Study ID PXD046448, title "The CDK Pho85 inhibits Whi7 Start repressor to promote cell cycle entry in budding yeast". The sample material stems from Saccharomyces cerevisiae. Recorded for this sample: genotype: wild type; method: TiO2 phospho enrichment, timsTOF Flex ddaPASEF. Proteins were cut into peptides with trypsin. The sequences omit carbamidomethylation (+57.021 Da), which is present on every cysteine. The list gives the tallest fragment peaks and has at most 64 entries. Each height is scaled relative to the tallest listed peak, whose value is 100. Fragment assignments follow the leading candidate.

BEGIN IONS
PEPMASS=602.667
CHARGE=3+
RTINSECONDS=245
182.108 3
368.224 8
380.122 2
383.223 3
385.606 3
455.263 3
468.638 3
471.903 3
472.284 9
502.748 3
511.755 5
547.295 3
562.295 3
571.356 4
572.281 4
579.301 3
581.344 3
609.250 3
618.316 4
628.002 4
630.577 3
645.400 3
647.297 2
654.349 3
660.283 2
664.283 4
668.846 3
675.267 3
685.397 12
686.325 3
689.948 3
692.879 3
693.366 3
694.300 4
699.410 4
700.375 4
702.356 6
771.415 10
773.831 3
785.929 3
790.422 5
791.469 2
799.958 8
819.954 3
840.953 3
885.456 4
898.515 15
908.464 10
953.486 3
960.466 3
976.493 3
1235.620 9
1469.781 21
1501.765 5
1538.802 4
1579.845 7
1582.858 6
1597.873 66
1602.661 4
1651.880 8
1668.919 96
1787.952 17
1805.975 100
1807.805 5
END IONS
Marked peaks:
| m/z | ion |
|---|---|
| 472.284 | y4 |
| 571.356 | y5 +V |
| 685.397 | y6 +N |
| 898.515 | y8 +NV |
| 1469.781 | y13 |
| 1597.873 | y14 +K |
| 1668.919 | y15 +A |
| 908.464 | b8 |
| 511.755 | b9 2+ +N |
| 1235.620 | b11 +VN |
| 618.316 | b11 2+ |
| 368.224 | y3-NH3 |
| 455.263 | y4-NH3 |
| 1579.845 | y14-H2O |
| 790.422 | y14-H2O 2+ |
| 1651.880 | y15-NH3 |
| 502.748 | b9-H2O 2+ |
| 702.356 | b13-H2O 2+ |
| 1501.765 | b14-NH3 |
| 1805.975 | precursor |
Shortlist:
* HAKSNRVDNVNVSPLR: very high, 99%
Monoisotopic mass: 1804.9656 Da
Share of listed intensity explained: 70%
Backbone bonds with an ion: 8 of 15
From protein: Protein SRL3 (SRL3, P36167)
Location: 200-215
Taxon: Saccharomyces cerevisiae
Measured neutral mass: 1804.979 Da
Residues whose order the peaks leave open: S4-D8, S13-R16